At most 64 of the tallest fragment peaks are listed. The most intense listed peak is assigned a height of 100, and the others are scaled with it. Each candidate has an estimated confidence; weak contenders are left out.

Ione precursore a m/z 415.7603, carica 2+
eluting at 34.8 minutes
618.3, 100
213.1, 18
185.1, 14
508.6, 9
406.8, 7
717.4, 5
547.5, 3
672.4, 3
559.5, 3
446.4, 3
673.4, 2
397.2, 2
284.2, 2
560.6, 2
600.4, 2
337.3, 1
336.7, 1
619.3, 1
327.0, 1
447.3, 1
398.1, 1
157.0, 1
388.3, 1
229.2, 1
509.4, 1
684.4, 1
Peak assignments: 446.4 (y_3 +WIK) | 547.5 (y_4 +T) | 618.3 (y_5 +A) | 717.4 (y_6 +V) | 213.1 (b_2 +IV) | 185.1 (a_2) | 406.8 (prec-H2O^2) | 619.3 (y_5 isotope)
First choice: IVATWIK [50%] / IVATWLK [50%]
These differ only by I and L, which have the same mass.

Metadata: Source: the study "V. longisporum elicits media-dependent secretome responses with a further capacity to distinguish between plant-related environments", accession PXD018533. The sample was prepared from Verticillium longisporum. The peptides result from digestion with trypsin. Data were collected with CID fragmentation on LTQ Orbitrap Velos. Fragment masses are of low resolution, good to about 0.5 m/z.